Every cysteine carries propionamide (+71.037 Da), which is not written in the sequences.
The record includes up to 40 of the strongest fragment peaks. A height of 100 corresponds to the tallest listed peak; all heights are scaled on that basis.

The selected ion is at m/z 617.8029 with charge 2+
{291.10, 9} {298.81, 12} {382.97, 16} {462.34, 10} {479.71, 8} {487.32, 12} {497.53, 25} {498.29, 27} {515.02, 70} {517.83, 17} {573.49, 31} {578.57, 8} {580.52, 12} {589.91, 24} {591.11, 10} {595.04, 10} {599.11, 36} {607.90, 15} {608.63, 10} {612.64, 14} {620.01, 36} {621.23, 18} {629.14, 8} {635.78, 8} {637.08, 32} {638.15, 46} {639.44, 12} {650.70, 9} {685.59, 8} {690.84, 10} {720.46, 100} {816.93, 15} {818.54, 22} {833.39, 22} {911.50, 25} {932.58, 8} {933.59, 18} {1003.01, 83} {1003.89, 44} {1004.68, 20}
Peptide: SEGQIPTAEFR
Est. probability: 0.90
PTMs: none; Explained intensity: 25%; Bond coverage: 2 of 10; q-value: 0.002; Protein: Small ribosomal subunit protein bS1 (Defa_27700, A0ABQ0ECD6); Location: 55-65; Species: Desulfovibrio falkowii
Identified fragments:
{291.10, 9} [unassigned] {298.81, 12} [unassigned] {382.97, 16} [unassigned] {462.34, 10} [unassigned] {479.71, 8} [unassigned] {487.32, 12} [unassigned] {497.53, 25} [unassigned] {498.29, 27} [b5-17] {515.02, 70} [b5] {517.83, 17} [unassigned] {573.49, 31} [unassigned] {578.57, 8} [unassigned] {580.52, 12} [unassigned] {589.91, 24} [unassigned] {591.11, 10} [unassigned] {595.04, 10} [unassigned] {599.11, 36} [unassigned] {607.90, 15} [unassigned] {608.63, 10} [precursor-18^2+] {612.64, 14} [unassigned] {620.01, 36} [unassigned] {621.23, 18} [unassigned] {629.14, 8} [unassigned] {635.78, 8} [unassigned] {637.08, 32} [unassigned] {638.15, 46} [unassigned] {639.44, 12} [unassigned] {650.70, 9} [unassigned] {685.59, 8} [unassigned] {690.84, 10} [unassigned] {720.46, 100} [y6] {816.93, 15} [unassigned] {818.54, 22} [unassigned] {833.39, 22} [y7] {911.50, 25} [unassigned] {932.58, 8} [unassigned] {933.59, 18} [unassigned] {1003.01, 83} [unassigned] {1003.89, 44} [unassigned] {1004.68, 20} [unassigned]

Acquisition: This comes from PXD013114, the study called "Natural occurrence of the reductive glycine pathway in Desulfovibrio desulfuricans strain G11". Material from Desulfovibrio falkowii was analysed. The sample: strain: G11 (DSM 7057); material: cells; medium: heterotrophic (acetate/H2/CO2/sulphate); time: late exponential phase. The protease here was trypsin. The instrument was LTQ Orbitrap, and the fragmentation method was CID. Fragments were measured at unit resolution, so match them within 0.5 m/z.